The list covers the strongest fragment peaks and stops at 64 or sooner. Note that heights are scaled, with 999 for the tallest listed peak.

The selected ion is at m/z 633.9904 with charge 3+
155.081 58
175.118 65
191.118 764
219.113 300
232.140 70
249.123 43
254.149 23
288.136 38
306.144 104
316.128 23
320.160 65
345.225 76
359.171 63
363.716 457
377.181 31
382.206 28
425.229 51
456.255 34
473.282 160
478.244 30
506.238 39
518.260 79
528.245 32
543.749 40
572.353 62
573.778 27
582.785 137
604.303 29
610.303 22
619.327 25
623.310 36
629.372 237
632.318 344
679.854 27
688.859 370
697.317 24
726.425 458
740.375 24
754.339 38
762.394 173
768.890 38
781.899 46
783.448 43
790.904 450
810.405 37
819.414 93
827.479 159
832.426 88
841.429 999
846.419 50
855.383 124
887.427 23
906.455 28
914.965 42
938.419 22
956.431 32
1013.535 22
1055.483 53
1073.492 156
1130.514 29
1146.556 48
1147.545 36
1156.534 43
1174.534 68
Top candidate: AFTGFIVEADTPGVQIGR with a sodium ion in place of a proton (+21.982 Da) (unlocalised) [90%]
Protein match: Medium-chain specific acyl-CoA dehydrogenase, mitochondrial (ACADM, Q3SZB4); Species: Bos taurus
Annotated peaks: 841.43: y16^2+, 191.12: a2, 726.43: y7, 363.72: y7^2+, 790.90: y15^2+, 688.86: y13^2+, 632.32: y12^2+, 219.11: b2, 629.37: y6, 762.39: y14^2+, 473.28: y4, 827.48: y8, 1073.49: b10, 582.79: y11^2+, 306.14: internal FTG, 832.43: y16-18^2+, 345.23: y3, 232.14: y2, 1174.53: b11, 320.16: b3, 175.12: y1, 359.17: b4-18, 572.35: y5, 155.08: internal PG, 1055.48: b10-18, 1146.56: y11-18, 781.90: y15-18^2+, 1156.53: b11-18, 249.12: internal FT, 914.97: y17^2+, 506.24: b5-18, 288.14: internal FTG-18, 623.31: y12-18^2+, 1147.55: y11-17, 456.26: y4-17, 377.18: b4, 382.21: internal PGVQ, 906.46: y17-17^2+, 679.85: y13-18^2+, 573.78: y11-18^2+, 619.33: b6-18, 254.15: internal PGV, 887.43: b8, 1013.54: y10

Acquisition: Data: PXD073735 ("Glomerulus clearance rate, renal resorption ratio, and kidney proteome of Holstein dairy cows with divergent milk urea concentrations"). The biological source of the sample is Bos taurus. Protease for the digest: trypsin. Instrument: Q Exactive HF.